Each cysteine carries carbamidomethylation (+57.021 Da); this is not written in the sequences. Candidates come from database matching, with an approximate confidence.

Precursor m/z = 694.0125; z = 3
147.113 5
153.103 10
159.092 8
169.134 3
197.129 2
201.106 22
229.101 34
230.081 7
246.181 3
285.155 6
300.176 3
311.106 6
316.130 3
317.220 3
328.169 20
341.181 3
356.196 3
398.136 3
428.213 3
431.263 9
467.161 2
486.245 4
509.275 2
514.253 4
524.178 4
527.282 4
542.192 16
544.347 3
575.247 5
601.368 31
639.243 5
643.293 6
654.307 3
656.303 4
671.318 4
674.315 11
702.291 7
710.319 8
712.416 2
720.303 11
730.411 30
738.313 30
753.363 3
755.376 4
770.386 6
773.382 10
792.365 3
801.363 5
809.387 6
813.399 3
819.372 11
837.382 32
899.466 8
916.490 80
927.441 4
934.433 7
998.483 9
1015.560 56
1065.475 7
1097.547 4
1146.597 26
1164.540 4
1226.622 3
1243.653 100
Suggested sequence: YM[Oxidation]SSGPVVPMVWEGLNAVK - very high
PTMs: oxidation on M2
Molecular formula: C94H146N22O27S2
Calculated monoisotopic mass: 2079.0169 Da
Backbone bonds with an ion: 16 of 18
Neutral mass: 2079.016 Da
Residues whose order the peaks leave open: Y1-M2, S4-G5
Matched peaks: y1 (147.113), y2 (246.181), y3 (317.220), y4 (431.263), y5 (544.347), y6 (601.368), y7 (730.411), y8 (916.490), y9 (1015.560), y10 (1146.597), y11 (1243.653), b2 (311.106), b3 (398.136), b5 (542.192), b6 (639.243), b7 (738.313), b8 (837.382), b9 (934.433), b10 (1065.475), b11 (1164.540), y8-NH3 (899.466), y11-NH3 (1226.622), b4-H2O (467.161), b5-H2O (524.178), b6-CH4SO (575.247), b7-CH4SO (674.315), b7-H2O (720.303), b8-CH4SO (773.382), b8-H2O (819.372), a7 (710.319), a8 (809.387), internal-PV-CO (169.134), internal-PV (197.129), internal-PM-CO (201.106), internal-PM (229.101), internal-GLN (285.155), internal-WE (316.130), internal-VPM (328.169), internal-SGPV (341.181), internal-GLNA (356.196), internal-PMVWE (643.293), imm. W (159.092)

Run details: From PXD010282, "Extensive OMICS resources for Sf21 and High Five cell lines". Species in the dataset: Spodoptera frugiperda and Trichoplusia ni. Digestion protease: trypsin. These are deconvoluted peaks, so an ion of higher charge, the precursor included, can appear at its 1+ m/z.